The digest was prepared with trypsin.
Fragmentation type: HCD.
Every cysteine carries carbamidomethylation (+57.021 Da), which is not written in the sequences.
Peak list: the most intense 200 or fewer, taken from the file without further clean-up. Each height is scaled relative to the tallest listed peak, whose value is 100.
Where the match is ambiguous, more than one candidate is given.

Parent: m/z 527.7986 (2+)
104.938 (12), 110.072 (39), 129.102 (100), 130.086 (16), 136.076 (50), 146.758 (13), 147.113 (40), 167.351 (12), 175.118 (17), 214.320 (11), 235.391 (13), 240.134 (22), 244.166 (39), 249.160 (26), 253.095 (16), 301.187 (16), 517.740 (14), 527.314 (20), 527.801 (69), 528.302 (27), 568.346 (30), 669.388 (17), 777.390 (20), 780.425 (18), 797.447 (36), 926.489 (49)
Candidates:
1) KEQTPAVGPK (prob. 0.99)
PTMs: none
Formula: C46H79N13O15
Monoisotopic mass: 1053.5819 Da
Mass error: +0.7 ppm
Share of listed intensity explained: 65%
Bond coverage: 7 of 9
Precursor neutral mass: 1053.583 Da
Order not shown by the fragments: P5-V7
Fragment matches:
- 147.113: y1
- 244.166: y2
- 301.187: y3
- 568.346: y6
- 669.388: y7
- 797.447: y8
- 926.489: y9
- 129.102: y1-H2O
- 130.086: y1-NH3
- 780.425: y8-NH3
- 240.134: b2-H2O
- 527.801: parent^2
- 528.302: parent^2 isotope